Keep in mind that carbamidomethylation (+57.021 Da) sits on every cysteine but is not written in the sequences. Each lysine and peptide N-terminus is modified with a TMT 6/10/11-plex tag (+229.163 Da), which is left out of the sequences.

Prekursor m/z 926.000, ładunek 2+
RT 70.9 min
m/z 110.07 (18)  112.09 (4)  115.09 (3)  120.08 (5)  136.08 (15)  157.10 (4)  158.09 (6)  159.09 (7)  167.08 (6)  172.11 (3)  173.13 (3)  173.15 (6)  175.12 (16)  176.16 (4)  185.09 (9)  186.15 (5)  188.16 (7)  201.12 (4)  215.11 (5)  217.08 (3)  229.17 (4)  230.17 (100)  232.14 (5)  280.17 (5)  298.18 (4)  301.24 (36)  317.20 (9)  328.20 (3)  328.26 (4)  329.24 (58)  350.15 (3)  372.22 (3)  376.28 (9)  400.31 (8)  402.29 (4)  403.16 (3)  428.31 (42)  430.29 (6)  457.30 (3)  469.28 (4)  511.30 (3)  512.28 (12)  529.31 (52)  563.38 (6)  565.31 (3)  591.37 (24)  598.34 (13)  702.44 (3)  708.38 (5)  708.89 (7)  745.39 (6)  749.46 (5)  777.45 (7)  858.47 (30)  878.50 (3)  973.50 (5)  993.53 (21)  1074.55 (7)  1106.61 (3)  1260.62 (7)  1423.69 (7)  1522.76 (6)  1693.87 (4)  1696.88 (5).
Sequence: VVYWTDISEPSIGR
Chance of being right: 0.99
Lower-ranked matches: nothing close
Modifications: only the fixed ones
Source protein: Nidogen-1 (Nid1, P10493)
Measured neutral mass: 1849.985 Da
Labelled peaks:
ion	m/z
y1	175.12
y2	232.14
y5	529.31
y7	745.39
y8	858.47
y9	973.50
y10	1074.55
y11	1260.62
y12	1423.69
y13	1522.76
b1	329.24
b2	428.31
b3	591.37
b4	777.45
b5	878.50
b6	993.53
b7	1106.61
y1-NH3	158.09
y2-NH3	215.11
y3-NH3	328.20
y5-H2O	511.30
y5-NH3	512.28
a1	301.24
a2	400.31
a3	563.38
a4	749.46
internal-PS-CO	157.10
internal-PS-H2O	167.08
internal-IS-CO	173.13
internal-PS	185.09
internal-IS	201.12
internal-TD	217.08
internal-PSI-H2O	280.17
internal-PSI	298.18
internal-YW	350.15
internal-WTD	403.16
imm R-NH3	112.09
imm Y	136.08
imm W	159.09
intact tag	230.17

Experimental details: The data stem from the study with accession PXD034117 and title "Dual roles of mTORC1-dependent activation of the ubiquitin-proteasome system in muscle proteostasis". The sample was obtained from Mus musculus. Sample details: material: skeletal muscle. Protease for the digest: trypsin. The measurements were made on Q Exactive HF.